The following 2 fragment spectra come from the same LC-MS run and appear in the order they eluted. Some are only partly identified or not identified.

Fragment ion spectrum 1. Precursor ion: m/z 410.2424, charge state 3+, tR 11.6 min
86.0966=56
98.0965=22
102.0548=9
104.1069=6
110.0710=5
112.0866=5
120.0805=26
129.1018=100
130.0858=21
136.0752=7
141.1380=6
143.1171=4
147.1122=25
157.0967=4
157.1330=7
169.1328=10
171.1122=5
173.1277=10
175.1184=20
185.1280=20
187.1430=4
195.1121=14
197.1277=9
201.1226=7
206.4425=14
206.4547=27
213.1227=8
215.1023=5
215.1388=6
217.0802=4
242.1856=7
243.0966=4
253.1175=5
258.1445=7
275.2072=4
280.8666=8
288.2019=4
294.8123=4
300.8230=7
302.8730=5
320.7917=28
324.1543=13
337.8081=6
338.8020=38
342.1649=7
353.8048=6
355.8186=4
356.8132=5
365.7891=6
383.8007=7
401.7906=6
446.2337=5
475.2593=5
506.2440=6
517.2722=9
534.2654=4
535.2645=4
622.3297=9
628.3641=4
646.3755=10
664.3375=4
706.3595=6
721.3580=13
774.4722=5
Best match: [Delta:H(2)C(2)]-VSELKEELKK
Estimated probability: 85%
Alternative assignments: something unlisted (15%)
PTMs: an acetaldehyde adduct on the N-terminus
Matched peaks: [(86.0966, "immonium L/I"), (98.0965, "a1"), (102.0548, "immonium E"), (129.1018, "y1-H2O"), (130.0858, "y1-NH3"), (147.1122, "y1"), (185.1280, "a2"), (195.1121, "b2-H2O"), (213.1227, "b2"), (275.2072, "y2"), (324.1543, "b3-H2O"), (342.1649, "b3"), (628.3641, "y5-H2O"), (646.3755, "y5"), (774.4722, "y6")]

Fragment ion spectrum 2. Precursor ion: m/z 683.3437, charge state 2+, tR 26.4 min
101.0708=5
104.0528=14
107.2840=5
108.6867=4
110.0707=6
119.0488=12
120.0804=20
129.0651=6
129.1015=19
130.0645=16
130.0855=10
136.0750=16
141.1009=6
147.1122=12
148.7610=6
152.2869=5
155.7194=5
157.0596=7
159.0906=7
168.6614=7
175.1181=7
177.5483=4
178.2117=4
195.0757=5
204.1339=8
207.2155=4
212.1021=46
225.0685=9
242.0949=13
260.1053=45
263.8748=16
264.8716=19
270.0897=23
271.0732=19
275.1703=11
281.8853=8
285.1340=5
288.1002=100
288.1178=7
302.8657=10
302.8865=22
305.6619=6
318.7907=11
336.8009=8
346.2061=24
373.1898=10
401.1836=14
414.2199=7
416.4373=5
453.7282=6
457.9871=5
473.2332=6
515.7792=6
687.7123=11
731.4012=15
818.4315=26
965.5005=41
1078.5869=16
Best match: [Acetyl]-NMLFSGTNIAAGK
Estimated probability: 70%
Alternative assignments: something unlisted (30%)
Matched peaks: [(104.0528, "immonium M"), (120.0804, "immonium F"), (129.0651, "a1"), (129.1015, "y1-H2O"), (130.0855, "y1-NH3"), (147.1122, "y1"), (157.0596, "b1"), (204.1339, "y2"), (260.1053, "a2"), (270.0897, "b2-H2O"), (271.0732, "b2-NH3"), (275.1703, "y3"), (288.1002, "b2"), (346.2061, "y4"), (373.1898, "a3"), (401.1836, "b3"), (731.4012, "y8"), (818.4315, "y9"), (965.5005, "y10"), (1078.5869, "y11")]

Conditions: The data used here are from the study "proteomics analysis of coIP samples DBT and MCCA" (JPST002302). Sample species: Mus musculus. Sample conditions: genotype: wild type; treatment: IgG control pull-down. Cleavage enzyme: trypsin. The peptide ions were fragmented by HCD; the mass spectrometer was Q Exactive.